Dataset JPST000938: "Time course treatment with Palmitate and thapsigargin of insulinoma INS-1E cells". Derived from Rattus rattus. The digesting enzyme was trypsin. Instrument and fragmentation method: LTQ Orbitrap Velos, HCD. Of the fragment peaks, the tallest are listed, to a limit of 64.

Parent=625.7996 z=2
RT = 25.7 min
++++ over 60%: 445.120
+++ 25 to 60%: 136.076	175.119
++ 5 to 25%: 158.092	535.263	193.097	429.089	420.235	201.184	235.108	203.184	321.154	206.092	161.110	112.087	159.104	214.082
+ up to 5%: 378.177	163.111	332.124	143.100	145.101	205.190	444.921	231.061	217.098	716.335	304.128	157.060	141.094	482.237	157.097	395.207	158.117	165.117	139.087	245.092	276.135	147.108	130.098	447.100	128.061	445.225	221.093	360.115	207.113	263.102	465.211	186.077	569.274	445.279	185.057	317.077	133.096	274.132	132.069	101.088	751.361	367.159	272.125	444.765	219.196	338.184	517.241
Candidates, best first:
#1 (+304.21)-DDFSSGYR	99%
Elemental formula: C47[13C]7H79N14[15N]O19; Calculated monoisotopic mass: 1249.5882 Da; Backbone bonds with an ion: 7 of 7; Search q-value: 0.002; Neutral mass: 1249.585 Da; Residues whose order the peaks leave open: none
Explained peaks:
112.09,R-NH3 immonium
136.08,Y immonium
158.09,y1-NH3
175.12,y1
276.14,y5-H2O(2+)
321.15,y2-NH3
338.18,y2
378.18,y3-NH3
395.21,y3
420.24,b1
465.21,y4-NH3
482.24,y4
517.24,b2-H2O
535.26,b2
569.27,y5
716.34,y6
751.36,b4-H2O